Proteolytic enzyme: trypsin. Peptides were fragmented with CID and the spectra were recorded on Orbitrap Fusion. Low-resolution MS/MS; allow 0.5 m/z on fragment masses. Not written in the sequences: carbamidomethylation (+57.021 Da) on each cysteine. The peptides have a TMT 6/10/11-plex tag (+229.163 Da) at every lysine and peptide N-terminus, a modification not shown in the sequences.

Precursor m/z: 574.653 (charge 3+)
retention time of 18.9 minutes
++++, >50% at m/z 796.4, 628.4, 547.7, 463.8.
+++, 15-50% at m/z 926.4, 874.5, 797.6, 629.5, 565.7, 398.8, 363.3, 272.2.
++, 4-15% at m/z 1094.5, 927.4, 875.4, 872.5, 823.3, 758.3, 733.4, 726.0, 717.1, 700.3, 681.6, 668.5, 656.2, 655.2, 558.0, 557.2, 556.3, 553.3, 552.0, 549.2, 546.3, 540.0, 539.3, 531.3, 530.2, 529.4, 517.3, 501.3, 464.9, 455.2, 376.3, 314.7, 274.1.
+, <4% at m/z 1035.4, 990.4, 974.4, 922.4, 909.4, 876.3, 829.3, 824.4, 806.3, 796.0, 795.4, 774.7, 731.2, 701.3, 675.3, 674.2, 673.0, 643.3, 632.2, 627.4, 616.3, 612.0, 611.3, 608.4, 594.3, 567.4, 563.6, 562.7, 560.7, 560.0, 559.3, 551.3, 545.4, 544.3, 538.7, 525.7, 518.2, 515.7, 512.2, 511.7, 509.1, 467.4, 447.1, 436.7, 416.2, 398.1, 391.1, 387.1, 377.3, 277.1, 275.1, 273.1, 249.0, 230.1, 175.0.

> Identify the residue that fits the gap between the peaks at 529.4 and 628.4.
The residue matching the gap of 99.0 is valine (V), residue mass 99.1.

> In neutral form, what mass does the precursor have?
Neutral mass: 1720.937 Da; formula: (m/z − 1.00728) × 3.

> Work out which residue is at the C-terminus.
That is arginine (R).

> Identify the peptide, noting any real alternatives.
SIVVPAPEAQNDPR [99%]

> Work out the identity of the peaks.
272.2 → y2
363.3 → b5 2+
398.8 → b6 2+
463.8 → y8 2+
501.3 → y4
529.4 → b3
530.2 → b3 iso1
547.7 → y10 2+
628.4 → b4
700.3 → y6
701.3 → y6 iso1
796.4 → b6
797.6 → b6 iso1
829.3 → y7
926.4 → y8
927.4 → y8 iso1
1094.5 → y10

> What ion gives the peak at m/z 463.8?
m/z 463.8: y8 2+, the last 8 residues (PEAQNDPR), charge 2+.

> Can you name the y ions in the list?
y2, y4, y6, y7, y8 and y10.